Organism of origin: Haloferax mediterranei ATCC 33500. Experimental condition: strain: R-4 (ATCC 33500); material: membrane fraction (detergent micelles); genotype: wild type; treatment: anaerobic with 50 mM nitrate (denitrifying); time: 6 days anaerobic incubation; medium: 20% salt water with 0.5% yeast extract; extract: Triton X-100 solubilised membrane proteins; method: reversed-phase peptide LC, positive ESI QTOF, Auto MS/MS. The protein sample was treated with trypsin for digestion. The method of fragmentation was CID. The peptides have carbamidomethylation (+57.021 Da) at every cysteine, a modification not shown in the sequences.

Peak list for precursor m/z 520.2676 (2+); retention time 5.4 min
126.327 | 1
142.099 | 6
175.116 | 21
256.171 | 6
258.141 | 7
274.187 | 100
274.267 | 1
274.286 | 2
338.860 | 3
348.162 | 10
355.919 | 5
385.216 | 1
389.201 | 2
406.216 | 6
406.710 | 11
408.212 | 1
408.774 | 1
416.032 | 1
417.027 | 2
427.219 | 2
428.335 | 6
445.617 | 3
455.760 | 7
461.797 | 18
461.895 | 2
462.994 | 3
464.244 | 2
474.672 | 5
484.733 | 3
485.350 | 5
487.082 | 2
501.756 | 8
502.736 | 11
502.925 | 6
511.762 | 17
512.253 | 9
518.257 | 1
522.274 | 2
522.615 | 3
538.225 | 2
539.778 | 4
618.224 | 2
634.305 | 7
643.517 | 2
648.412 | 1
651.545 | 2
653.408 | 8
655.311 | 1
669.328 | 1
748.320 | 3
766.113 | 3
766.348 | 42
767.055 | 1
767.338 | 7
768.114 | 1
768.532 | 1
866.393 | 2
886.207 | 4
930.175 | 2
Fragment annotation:
- y1 +R, 175.116
- y2 +V, 274.187
- y4 +ED, 518.257
- y5 +H, 655.311
- y6^2 +R, 406.216
- b3 +IDR, 385.216
- b4 +H, 522.274
- b6 +ED, 766.348
- b5-NH3, 634.305
- prec-NH3^2, 511.762
Proposed peptide: IDRHEDVR
ID confidence: 0.98
PTMs: none
Molecular formula: C42H70N16O15
Calculated monoisotopic mass: 1038.5207 Da
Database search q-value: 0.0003
Taxon: Haloferax mediterranei
Precursor neutral mass: 1038.521 Da
Residues the ladder does not order: I1-D2, E5-D6